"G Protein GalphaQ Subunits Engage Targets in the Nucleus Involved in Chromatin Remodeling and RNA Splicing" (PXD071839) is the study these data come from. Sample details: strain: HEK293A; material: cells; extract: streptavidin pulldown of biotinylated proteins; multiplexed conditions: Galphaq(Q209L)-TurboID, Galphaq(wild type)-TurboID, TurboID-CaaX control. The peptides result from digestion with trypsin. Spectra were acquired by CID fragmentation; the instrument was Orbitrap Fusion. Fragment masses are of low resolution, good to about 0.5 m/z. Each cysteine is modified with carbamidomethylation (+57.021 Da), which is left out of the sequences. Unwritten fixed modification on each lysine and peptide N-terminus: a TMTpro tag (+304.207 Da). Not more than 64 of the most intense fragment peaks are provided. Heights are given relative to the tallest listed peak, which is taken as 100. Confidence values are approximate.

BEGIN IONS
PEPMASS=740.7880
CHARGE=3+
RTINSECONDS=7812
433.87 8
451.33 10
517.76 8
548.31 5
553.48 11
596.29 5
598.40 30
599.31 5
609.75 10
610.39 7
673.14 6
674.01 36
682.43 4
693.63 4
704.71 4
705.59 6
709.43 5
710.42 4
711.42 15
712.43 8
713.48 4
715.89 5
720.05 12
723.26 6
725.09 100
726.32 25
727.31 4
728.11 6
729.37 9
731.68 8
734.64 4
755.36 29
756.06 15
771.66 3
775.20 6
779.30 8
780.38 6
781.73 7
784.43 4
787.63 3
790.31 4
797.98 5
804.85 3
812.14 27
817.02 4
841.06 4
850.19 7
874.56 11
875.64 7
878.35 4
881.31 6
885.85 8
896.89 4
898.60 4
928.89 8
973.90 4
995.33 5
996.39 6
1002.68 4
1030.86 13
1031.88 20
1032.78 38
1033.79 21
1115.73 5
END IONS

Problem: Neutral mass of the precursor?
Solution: 2219.342 Da, found by subtracting 1.00728 from the m/z and multiplying the difference by 3.

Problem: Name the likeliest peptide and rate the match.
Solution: KEPAALQYIFK
Certainty: high
Close rivals: none found

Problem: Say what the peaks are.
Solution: [(451.33, "y1"), (553.48, "b5²⁺"), (598.40, "y2"), (599.31, "y2 13C"), (609.75, "b6²⁺"), (674.01, "b7²⁺"), (711.42, "y3"), (712.43, "y3 13C"), (755.36, "b8²⁺"), (812.14, "b9²⁺"), (874.56, "y4"), (875.64, "y4 13C"), (1002.68, "y5"), (1115.73, "y6")]

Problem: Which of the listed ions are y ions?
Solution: y1, y2, y3, y4, y5 and y6.

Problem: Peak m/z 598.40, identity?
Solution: It is y2 at m/z 598.40: the last 2 residues (FK), charge 1+.

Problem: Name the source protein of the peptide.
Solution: Serine/threonine-protein phosphatase 2A regulatory subunit B'' subunit gamma (PPP2R3C, Q969Q6), residues 341 to 351.